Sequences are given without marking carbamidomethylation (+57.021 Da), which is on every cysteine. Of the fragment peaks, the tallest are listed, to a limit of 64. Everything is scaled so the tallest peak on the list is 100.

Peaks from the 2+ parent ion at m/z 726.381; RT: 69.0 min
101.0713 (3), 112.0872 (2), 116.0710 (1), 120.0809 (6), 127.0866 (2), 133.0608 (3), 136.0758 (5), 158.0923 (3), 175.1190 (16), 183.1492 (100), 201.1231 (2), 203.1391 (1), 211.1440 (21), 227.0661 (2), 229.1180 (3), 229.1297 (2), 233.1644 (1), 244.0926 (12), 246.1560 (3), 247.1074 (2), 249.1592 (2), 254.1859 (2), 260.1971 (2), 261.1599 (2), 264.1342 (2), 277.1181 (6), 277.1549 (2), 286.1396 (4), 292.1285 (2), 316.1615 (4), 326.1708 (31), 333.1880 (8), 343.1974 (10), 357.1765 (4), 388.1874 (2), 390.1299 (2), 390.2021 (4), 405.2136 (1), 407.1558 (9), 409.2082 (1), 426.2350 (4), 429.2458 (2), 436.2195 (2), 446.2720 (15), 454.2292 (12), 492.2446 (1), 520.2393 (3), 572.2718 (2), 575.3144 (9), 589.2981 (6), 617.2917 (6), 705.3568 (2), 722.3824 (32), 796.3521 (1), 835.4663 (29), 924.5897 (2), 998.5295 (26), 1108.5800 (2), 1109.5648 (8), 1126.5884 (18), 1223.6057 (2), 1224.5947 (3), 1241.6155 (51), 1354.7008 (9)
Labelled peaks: 175.1190 y1, 246.1560 y2, 333.1880 y3, 446.2720 y4, 575.3144 y5, 722.3824 y6, 835.4663 y7, 998.5295 y8, 1126.5884 y9, 1241.6155 y10, 1354.7008 y11, 211.1440 b2, 326.1708 b3, 454.2292 b4, 617.2917 b5, 158.0923 y1-NH3, 229.1297 y2-NH3, 316.1615 y3-NH3, 429.2458 y4-NH3, 705.3568 y6-NH3, 1108.5800 y9-H2O, 1109.5648 y9-NH3, 1223.6057 y10-H2O, 1224.5947 y10-NH3, 436.2195 b4-H2O, 183.1492 a2, 426.2350 a4, 589.2981 a5, 201.1231 int. LS, 229.1180 int. ID, 233.1644 int. IF-CO, 244.0926 int. DQ, 249.1592 int. YI-CO, 261.1599 int. IF, 264.1342 int. QY-CO, 277.1181 int. FE, 277.1549 int. YI, 292.1285 int. QY, 357.1765 int. IDQ, 390.2021 int. IFE, 405.2136 int. QYI, 407.1558 int. DQY, 520.2393 int. IDQY, 101.0713 imm Q, 112.0872 imm R-NH3, 120.0809 imm F, 136.0758 imm Y
Peptide call: PIDQYIFELSAR [0.99]
Molecular formula: C67H102N16O20; Intensity explained: 93%; Cleavages seen: 11 of 11; Source protein: Vitamin D-binding protein (GC, F6T0P6); Position in protein: 356-367

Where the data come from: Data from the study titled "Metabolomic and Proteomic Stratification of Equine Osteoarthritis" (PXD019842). Sample: Equus caballus. Sample conditions: material: synovial fluid; extract: ProteoMiner depleted. Proteins were proteolysed with trypsin. Acquisition instrument: Q Exactive.